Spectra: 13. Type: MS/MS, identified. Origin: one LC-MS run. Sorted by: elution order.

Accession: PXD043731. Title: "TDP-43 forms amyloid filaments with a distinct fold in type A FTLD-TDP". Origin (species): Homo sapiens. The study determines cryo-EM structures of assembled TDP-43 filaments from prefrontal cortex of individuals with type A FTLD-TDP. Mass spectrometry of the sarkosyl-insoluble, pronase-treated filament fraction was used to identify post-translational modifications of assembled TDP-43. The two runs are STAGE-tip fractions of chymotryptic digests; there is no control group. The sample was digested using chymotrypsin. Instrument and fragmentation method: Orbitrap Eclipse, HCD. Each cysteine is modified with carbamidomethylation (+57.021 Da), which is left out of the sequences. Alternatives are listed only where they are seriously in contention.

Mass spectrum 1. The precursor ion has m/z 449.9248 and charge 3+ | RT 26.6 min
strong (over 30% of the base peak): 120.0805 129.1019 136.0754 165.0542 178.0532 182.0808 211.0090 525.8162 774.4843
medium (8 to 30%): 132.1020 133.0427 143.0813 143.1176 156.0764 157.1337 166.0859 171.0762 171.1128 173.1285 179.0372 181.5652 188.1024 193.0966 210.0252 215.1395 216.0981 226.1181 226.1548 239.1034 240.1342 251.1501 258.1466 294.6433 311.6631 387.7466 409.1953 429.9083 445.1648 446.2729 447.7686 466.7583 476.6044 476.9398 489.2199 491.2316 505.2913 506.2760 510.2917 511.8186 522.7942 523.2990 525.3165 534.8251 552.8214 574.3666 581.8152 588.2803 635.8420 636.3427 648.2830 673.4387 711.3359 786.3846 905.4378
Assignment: NTTSAVTVKSAIR (0.90)
Modified residues: none; Formula: C56H102N18O20
Peak annotations: 446.2729 -> y4, 574.3666 -> y5 +K, 673.4387 -> y6 +V, 774.4843 -> y7 +T, 387.7466 -> y7²⁺, 216.0981 -> b2 +NT, 188.1024 -> a2

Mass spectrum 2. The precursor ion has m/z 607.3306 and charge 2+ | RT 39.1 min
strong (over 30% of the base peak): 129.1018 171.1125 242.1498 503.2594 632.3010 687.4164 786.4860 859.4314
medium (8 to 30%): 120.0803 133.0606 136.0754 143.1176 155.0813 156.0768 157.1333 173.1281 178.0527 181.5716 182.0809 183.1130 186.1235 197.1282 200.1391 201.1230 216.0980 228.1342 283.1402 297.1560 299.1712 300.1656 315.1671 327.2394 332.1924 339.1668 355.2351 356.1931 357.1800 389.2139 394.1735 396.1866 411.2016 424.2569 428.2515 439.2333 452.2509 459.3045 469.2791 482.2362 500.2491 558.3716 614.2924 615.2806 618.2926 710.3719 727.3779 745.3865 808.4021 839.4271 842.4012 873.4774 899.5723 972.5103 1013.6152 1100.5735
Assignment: IGAINIENGKAN (0.99)
Modified residues: none; Formula: C51H88N16O18
Peak annotations: 133.0606 -> y1 +N, 332.1924 -> y3 +KA, 389.2139 -> y4 +G, 503.2594 -> y5 +N, 632.3010 -> y6 +E, 745.3865 -> y7 +I, 859.4314 -> y8 +N, 972.5103 -> y9 +I, 1100.5735 -> y11 +GA, 171.1125 -> b2 +IG, 242.1498 -> b3 +A, 355.2351 -> b4 +I, 469.2791 -> b5 +N, 315.1671 -> y3-NH3, 614.2924 -> y6-H2O, 615.2806 -> y6-NH3, 727.3779 -> y7-H2O, 842.4012 -> y8-NH3, 452.2509 -> b5-NH3, 143.1176 -> a2, 327.2394 -> a4, 186.1235 -> int(GK), 200.1391 -> int(KA), 228.1342 -> int(IN), 299.1712 -> int(AIN), 300.1656 -> int(NGK), 339.1668 -> int(NIE-H2O), 356.1931 -> int(GAIN), 357.1800 -> int(NIE)

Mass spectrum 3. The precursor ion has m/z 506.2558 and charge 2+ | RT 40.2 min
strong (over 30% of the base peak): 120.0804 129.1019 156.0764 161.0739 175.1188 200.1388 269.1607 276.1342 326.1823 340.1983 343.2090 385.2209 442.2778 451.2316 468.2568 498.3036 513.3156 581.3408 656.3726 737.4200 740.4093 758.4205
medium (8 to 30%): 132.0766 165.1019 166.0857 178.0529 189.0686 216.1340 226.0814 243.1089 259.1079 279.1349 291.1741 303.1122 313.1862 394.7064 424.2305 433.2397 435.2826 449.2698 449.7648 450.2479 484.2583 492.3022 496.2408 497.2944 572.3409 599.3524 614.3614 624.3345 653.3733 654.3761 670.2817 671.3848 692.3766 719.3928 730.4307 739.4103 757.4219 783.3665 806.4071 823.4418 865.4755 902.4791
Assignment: GMNQLQALH (0.99)
Modified residues: none; Formula: C42H70N14O13S
Peak annotations: 156.0764 -> y1 +H, 269.1607 -> y2 +L, 340.1983 -> y3 +A, 468.2568 -> y4 +Q, 581.3408 -> y5 +L, 291.1741 -> y5²⁺, 823.4418 -> y7 +NQ, 189.0686 -> b2 +GM, 303.1122 -> b3 +N, 450.2479 -> y4-H2O, 451.2316 -> y4-NH3, 692.3766 -> y6-NH3, 161.0739 -> a2, 313.1862 -> int(LQA)

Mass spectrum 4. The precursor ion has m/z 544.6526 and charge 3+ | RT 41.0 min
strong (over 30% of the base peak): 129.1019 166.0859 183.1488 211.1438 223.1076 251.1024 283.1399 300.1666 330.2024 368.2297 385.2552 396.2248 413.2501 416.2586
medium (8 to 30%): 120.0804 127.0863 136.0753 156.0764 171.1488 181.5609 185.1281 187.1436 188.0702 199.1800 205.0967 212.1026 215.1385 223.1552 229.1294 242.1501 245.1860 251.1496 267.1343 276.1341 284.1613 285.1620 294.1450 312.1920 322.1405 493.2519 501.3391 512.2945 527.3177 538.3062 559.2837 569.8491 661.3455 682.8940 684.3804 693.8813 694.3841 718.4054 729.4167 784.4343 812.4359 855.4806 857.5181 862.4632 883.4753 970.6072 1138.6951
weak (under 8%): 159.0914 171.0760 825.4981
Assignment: HINQPALKQREAIL at M+1 (0.90)
Modified residues: none; Formula: C72H123N23O20
Peak annotations: 245.1860 -> y2 +IL, 729.4167 -> y6, 857.5181 -> y7 +K, 970.6072 -> y8 +L, 1138.6951 -> y10 +PA, 569.8491 -> y10²⁺, 251.1496 -> b2 +HI, 493.2519 -> b4 +NQ, 661.3455 -> b6 +PA, 693.8813 -> b12²⁺, 223.1552 -> a2, 694.3841 -> b12²⁺+i

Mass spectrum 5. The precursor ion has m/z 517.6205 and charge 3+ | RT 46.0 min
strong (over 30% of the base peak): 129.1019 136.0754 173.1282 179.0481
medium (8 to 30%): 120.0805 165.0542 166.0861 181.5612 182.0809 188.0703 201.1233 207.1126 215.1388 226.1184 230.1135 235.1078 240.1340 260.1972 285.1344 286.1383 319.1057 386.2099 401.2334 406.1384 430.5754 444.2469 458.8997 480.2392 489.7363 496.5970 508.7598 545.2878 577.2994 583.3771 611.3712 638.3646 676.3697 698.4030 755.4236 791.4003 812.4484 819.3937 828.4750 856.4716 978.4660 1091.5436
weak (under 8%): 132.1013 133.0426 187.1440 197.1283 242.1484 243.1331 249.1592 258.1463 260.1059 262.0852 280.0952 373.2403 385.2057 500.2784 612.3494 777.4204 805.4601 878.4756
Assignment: SLKDTKTTVDAMKL (0.90)
Modified residues: none; Formula: C66H119N17O23S
Peak annotations: 132.1013 -> y1 +L, 260.1972 -> y2 +K, 577.2994 -> y5 +DAM, 676.3697 -> y6 +V, 777.4204 -> y7 +T, 878.4756 -> y8 +T, 201.1233 -> b2 +SL, 444.2469 -> b4 +KD, 545.2878 -> b5 +T, 173.1282 -> a2

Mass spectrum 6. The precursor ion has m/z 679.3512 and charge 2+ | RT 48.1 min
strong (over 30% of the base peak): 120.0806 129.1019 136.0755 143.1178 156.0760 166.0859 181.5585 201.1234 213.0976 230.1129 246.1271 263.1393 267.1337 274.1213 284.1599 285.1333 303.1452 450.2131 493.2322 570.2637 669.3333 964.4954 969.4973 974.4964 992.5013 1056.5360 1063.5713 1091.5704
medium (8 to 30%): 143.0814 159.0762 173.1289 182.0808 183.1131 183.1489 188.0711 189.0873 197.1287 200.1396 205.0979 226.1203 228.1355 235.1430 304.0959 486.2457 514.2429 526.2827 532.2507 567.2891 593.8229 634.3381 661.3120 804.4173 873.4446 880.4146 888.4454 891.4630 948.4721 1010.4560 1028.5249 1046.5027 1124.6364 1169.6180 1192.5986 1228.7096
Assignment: STISGTRSTTVTF (0.99)
Modified residues: none; Formula: C57H96N16O22
Peak annotations: 166.0859 -> y1 +F, 267.1337 -> y2 +T, 969.4973 -> y9, 1056.5360 -> y10 +S, 1169.6180 -> y11 +I, 189.0873 -> b2 +ST, 891.4630 -> b9, 992.5013 -> b10 +T, 1091.5704 -> b11 +V, 284.1599 -> b3-H2O, 873.4446 -> b9-H2O, 974.4964 -> b10-H2O, 1063.5713 -> a11, 120.0806 -> Imm-F

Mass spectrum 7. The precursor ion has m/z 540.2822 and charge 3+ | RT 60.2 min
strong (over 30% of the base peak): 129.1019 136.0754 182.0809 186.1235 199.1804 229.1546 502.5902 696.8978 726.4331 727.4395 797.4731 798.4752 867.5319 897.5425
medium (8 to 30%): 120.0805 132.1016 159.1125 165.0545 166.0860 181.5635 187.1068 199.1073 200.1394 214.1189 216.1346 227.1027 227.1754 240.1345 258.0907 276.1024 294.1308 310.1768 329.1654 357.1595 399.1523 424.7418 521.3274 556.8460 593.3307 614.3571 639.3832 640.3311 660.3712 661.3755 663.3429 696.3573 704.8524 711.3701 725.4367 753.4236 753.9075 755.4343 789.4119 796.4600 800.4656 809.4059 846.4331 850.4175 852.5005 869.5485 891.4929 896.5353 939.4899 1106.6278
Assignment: LPEGDLGKEIEQKY (0.90)
Modified residues: none; Formula: C72H115N17O25
Peak annotations: 182.0809 -> y1 +Y, 310.1768 -> y2 +K, 809.4059 -> y6, 640.3311 -> y11²⁺, 704.8524 -> y12²⁺ +E, 502.5902 -> y13³⁺ +P, 136.0754 -> Imm-Y

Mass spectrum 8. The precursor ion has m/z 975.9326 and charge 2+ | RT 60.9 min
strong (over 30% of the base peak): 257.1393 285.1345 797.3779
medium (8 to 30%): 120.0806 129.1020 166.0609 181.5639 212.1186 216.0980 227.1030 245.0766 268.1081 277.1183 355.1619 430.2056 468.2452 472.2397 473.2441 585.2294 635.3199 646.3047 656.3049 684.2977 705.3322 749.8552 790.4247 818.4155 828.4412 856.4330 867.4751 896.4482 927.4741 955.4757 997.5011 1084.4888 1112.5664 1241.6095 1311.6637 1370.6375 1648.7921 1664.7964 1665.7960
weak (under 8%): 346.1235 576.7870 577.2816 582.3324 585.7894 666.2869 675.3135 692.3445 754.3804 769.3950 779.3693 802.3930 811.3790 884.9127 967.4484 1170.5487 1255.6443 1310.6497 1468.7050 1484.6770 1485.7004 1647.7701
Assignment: GSSHTDVIVTEDENTAEF (0.90)
Modified residues: none; Formula: C81H123N21O35
Peak annotations: 585.2294 -> b6, 684.2977 -> b7 +V, 797.3779 -> b8 +I, 896.4482 -> b9 +V, 997.5011 -> b10 +T, 1484.6770 -> b14, 277.1183 -> y2-H2O, 666.2869 -> b7-H2O, 779.3693 -> b8-H2O, 656.3049 -> a7, 120.0806 -> Imm-F

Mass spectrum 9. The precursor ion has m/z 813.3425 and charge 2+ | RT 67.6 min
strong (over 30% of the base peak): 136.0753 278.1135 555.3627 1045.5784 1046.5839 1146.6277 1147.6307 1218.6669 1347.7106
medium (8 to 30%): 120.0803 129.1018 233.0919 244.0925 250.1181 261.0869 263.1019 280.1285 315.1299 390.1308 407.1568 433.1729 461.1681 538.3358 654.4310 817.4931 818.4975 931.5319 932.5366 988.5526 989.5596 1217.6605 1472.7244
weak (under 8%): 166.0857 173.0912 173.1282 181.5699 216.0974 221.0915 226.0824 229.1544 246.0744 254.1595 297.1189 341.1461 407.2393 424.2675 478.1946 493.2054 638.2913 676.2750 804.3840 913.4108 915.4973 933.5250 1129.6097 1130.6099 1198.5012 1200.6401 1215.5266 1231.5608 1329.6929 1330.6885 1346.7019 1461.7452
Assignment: AGLGNNQGSNMGGGMNF (0.90)
Modified residues: none; Formula: C64H100N22O24S2
Peak annotations: 166.0857 -> y1 +F, 280.1285 -> y2 +N, 913.4108 -> b10, 1215.5266 -> b14, 263.1019 -> y2-NH3, 638.2913 -> b7-NH3, 1198.5012 -> b14-NH3, 120.0803 -> Imm-F

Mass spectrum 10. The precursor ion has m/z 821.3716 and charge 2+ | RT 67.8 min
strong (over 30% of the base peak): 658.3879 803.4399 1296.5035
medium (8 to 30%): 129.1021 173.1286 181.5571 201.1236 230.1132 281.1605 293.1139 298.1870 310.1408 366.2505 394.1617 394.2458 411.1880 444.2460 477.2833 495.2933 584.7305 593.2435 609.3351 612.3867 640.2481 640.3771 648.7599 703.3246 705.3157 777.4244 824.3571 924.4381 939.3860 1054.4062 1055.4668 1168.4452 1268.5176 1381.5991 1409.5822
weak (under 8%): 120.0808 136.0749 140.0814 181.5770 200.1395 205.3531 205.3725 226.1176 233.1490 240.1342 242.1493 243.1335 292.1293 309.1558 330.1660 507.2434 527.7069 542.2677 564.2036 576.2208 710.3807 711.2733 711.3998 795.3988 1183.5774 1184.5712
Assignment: SCCRFLDDNQIIT (0.99)
Modified residues: only the fixed ones; Formula: C67H108N20O24S2
Peak annotations: 233.1490 -> y2 +IT, 564.2036 -> b4, 711.2733 -> b5 +F, 824.3571 -> b6 +L, 939.3860 -> b7 +D, 1054.4062 -> b8 +D, 527.7069 -> b8²⁺, 1168.4452 -> b9 +N, 584.7305 -> b9²⁺, 1296.5035 -> b10 +Q, 648.7599 -> b10²⁺, 1409.5822 -> b11 +I, 576.2208 -> b9-NH3²⁺, 640.2481 -> b10-NH3²⁺, 1268.5176 -> a10, 1381.5991 -> a11, 120.0808 -> Imm-F

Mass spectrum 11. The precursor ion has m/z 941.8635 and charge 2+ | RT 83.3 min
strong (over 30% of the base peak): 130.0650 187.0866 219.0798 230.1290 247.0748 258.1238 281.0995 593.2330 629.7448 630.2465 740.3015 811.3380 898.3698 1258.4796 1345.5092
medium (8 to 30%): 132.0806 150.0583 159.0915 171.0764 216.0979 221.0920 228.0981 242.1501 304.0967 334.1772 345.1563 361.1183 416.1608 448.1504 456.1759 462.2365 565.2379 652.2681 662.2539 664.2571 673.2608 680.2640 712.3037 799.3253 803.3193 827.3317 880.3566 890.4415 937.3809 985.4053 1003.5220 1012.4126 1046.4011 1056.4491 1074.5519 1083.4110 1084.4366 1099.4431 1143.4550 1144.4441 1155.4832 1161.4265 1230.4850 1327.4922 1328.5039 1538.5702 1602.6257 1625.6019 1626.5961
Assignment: AWSPDNEHFASGGMDMM (0.99)
Modified residues: none; Formula: C79H111N21O27S3
Peak annotations: 150.0583 -> y1 +M, 281.0995 -> y2 +M, 1083.4110 -> y10, 1538.5702 -> y14, 1625.6019 -> y15 +S, 258.1238 -> b2 +AW, 345.1563 -> b3 +S, 937.3809 -> b8, 1155.4832 -> b10 +FA, 1602.6257 -> b15, 230.1290 -> a2, 216.0979 -> int(ASG), 304.0967 -> int(GMD), 361.1183 -> int(GGMD), 456.1759 -> int(PDNE), 593.2330 -> int(PDNEH), 740.3015 -> int(PDNEHF), 159.0915 -> Imm-W, 1626.5961 -> y15+i

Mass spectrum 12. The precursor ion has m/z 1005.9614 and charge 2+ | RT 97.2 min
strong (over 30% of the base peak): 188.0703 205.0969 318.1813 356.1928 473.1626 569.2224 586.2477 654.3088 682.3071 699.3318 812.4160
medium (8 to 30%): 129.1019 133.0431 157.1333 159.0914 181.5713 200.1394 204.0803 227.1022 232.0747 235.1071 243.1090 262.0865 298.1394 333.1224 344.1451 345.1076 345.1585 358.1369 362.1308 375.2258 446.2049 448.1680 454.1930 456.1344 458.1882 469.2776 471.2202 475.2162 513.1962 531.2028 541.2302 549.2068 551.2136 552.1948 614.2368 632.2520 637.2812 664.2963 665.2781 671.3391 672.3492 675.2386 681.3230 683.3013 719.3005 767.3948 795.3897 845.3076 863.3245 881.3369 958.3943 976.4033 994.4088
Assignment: LDDNQIITSSGDTTCALW at M+1 (0.90)
Modified residues: only the fixed ones; Formula: C84H132N22O33S
Peak annotations: 205.0969 -> y1 +W, 318.1813 -> y2 +L, 344.1451 -> b3 +LDD, 458.1882 -> b4 +N, 586.2477 -> b5 +Q, 699.3318 -> b6 +I, 812.4160 -> b7 +I, 569.2224 -> b5-NH3, 681.3230 -> b6-H2O, 682.3071 -> b6-NH3, 795.3897 -> b7-NH3, 671.3391 -> a6, 333.1224 -> int(TCA), 345.1585 -> int(CAL), 356.1928 -> int(NQI), 358.1369 -> int(DNQ), 446.2049 -> int(TCAL), 469.2776 -> int(NQII), 471.2202 -> int(DNQI), 473.1626 -> int(DDNQ), 133.0431 -> Imm-C(cam), 159.0914 -> Imm-W

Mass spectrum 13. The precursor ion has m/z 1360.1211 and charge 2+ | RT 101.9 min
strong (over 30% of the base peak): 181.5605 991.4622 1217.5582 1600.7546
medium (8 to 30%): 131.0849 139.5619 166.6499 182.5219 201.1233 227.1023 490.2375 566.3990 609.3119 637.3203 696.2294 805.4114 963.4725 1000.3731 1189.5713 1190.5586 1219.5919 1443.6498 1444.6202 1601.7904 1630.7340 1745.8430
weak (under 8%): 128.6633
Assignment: AFRDFPAGEPEPEWDNENDIVTGL at M+1 (0.90)
Modified residues: none; Formula: C121H172N30O42
Peak annotations: 1630.7340 -> y14, 490.2375 -> b4, 637.3203 -> b5 +F, 805.4114 -> b7 +PA, 991.4622 -> b9 +GE, 1217.5582 -> b11 +PE, 1443.6498 -> b13 +PE, 609.3119 -> a5, 963.4725 -> a9, 1189.5713 -> a11